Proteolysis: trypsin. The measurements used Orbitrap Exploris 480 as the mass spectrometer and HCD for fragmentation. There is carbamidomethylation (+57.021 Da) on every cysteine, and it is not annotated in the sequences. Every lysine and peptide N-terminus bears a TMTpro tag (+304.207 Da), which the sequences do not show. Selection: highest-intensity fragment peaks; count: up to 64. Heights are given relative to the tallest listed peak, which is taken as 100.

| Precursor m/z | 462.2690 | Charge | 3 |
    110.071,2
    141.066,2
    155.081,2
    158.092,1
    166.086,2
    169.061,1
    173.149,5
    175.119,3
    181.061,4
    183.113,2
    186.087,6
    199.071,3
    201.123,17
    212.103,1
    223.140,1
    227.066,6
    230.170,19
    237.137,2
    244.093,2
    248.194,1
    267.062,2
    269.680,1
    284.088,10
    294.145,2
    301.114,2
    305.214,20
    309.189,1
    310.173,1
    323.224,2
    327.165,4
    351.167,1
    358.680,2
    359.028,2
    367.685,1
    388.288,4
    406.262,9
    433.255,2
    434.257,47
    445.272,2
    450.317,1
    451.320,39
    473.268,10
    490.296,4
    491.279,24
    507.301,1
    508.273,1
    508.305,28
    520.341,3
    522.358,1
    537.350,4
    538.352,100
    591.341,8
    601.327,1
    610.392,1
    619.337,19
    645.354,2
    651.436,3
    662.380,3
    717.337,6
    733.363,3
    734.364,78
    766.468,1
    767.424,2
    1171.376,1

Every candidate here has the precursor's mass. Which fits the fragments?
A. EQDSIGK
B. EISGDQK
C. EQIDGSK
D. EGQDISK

Which one? D, EGQDISK. b and y ions that find a matching peak: 2 for A, 2 for B, 4 for C and 9 for D.

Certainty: high, 99%
Ions assigned:
158.092  int. GQ-CO
183.113  int. IS-H2O
186.087  int. GQ
201.123  int. IS
244.093  int. QD
269.680  y2++
301.114  int. GQD
305.214  cleaved tag
406.262  a1
434.257  b1
451.320  y1
473.268  b2-H2O
491.279  b2
520.341  y2-H2O
538.352  y2
591.341  a3
601.327  b3-H2O
619.337  b3
651.436  y3
717.337  b4-NH3
734.364  b4
766.468  y4